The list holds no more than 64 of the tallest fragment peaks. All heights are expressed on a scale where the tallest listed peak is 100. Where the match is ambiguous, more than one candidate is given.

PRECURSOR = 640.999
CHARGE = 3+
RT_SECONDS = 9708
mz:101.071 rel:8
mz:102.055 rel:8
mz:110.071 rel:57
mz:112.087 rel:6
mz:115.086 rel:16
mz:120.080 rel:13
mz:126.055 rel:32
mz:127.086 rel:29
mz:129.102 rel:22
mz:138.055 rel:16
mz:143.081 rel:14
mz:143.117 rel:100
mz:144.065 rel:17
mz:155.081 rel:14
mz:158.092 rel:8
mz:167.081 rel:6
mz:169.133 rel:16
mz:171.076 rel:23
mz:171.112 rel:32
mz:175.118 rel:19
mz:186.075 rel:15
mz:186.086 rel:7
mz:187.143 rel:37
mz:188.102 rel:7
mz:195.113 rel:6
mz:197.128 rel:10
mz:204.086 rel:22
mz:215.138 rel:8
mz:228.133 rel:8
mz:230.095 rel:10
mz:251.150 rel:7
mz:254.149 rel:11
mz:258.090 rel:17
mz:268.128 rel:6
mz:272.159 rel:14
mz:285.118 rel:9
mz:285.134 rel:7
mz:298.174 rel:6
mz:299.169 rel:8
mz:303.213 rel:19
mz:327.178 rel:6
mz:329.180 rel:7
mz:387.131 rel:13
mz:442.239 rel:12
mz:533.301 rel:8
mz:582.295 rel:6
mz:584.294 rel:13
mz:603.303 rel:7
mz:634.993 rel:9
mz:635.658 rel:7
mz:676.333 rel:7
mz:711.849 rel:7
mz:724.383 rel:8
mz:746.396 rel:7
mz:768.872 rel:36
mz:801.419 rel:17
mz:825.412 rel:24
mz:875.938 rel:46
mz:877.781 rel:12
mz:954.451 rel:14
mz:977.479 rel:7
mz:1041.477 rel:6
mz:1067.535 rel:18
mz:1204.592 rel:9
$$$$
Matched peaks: 175.118 is y1, 303.213 is y2, 533.301 is y4, 825.412 is y6, 954.451 is y7, 1067.535 is y8, 1204.592 is y9, 676.333 is y10++, 711.849 is y11++, 768.872 is y12++, 875.938 is y14++, 584.294 is y14+++, 171.112 is b2, 272.159 is b3, 158.092 is y1-NH3, 254.149 is b3-H2O, 143.117 is a2, 634.993 is parent-H2O+++, 186.086 is int(NA), 187.143 is int(IT-CO), 197.128 is int(IT-H2O), 215.138 is int(IT), 228.133 is int(IN), 251.150 is int(HL), 285.134 is int(FH), 299.169 is int(INA), 329.180 is int(TIN), 102.055 is imm E, 110.071 is imm H, 112.087 is imm R-NH3, 120.080 is imm F
Potential peptides: {"GITINAFHLEYETEKR": "99%"}
Mods: none
Bond coverage: 12 of 15
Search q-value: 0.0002
Protein's organism: Brugia malayi

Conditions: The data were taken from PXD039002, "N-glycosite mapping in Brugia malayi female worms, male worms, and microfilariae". The sample is from Brugia malayi. Conditions of this sample: material: whole worms; time: adult male; treatment: PNGase F deglycosylation in 18O water; extract: total tryptic peptides (no enrichment). Enzymatic digestion was performed using trypsin. Instrument for these spectra: Q Exactive.